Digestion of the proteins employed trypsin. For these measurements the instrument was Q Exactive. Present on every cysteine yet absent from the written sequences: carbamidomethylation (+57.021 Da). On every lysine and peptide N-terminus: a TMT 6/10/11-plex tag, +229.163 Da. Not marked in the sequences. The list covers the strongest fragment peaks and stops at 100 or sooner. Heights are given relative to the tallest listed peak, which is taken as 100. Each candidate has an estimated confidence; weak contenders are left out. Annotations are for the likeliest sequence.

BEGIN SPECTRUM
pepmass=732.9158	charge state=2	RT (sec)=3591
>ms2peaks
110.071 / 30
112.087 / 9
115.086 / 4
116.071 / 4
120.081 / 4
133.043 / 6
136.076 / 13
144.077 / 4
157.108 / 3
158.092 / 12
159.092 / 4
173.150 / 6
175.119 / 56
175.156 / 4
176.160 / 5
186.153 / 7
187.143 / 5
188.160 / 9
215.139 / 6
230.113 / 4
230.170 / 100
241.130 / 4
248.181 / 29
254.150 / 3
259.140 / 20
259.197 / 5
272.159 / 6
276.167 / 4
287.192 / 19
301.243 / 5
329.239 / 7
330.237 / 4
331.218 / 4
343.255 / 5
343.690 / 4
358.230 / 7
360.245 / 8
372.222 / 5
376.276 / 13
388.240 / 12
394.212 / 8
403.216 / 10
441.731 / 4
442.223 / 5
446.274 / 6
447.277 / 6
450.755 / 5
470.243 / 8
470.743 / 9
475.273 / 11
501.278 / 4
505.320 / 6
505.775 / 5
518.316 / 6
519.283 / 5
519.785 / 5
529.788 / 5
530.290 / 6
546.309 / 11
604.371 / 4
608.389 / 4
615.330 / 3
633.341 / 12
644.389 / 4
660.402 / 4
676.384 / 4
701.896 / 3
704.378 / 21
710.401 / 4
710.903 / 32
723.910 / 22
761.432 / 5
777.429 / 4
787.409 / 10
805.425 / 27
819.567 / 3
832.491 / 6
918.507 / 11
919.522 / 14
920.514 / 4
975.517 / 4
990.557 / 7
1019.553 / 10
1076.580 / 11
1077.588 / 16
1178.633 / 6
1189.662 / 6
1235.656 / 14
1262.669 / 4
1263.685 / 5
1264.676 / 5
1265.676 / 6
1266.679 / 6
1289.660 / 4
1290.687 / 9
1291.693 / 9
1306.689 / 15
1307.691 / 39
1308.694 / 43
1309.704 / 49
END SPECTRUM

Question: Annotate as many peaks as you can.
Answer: imm R-NH3 = 112.087, y1-H2O = 157.108, y1-NH3 = 158.092, y1 = 175.119, int ASA = 230.113, intact tag = 230.170, int LTG-H2O = 254.150, y2-NH3 = 259.140, a1 = 259.197, int LTG = 272.159, y2 = 276.167, b1 = 287.192, a2 = 360.245, y3-NH3 = 372.222, b2 = 388.240, y4 = 446.274, a3 = 447.277, b3 = 475.273, a4 = 518.316, y5-NH3 = 530.290, b4 = 546.309, b5-H2O = 615.330, b5 = 633.341, y6 = 660.402, a6 = 676.384, b6 = 704.378, precursor-H2O 2+ = 723.910, a7 = 777.429, b7-H2O = 787.409, b7 = 805.425, y8 = 832.491, b8 = 918.507, y9 = 919.522, y10 = 990.557, b9 = 1019.553, b10 = 1076.580, y11 = 1077.588, y12 = 1178.633, b11 = 1189.662

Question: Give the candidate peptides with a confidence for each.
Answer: GTSASATLTGLTR
Confidence: very high, 99%

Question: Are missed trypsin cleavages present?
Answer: There are none.

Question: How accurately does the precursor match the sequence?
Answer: The m/z calculates to 732.9146, so the error is +1.6 ppm.

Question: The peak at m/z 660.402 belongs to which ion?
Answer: m/z: 660.402 | Ion: y6 | Description: the last 6 residues (LTGLTR), charge 1+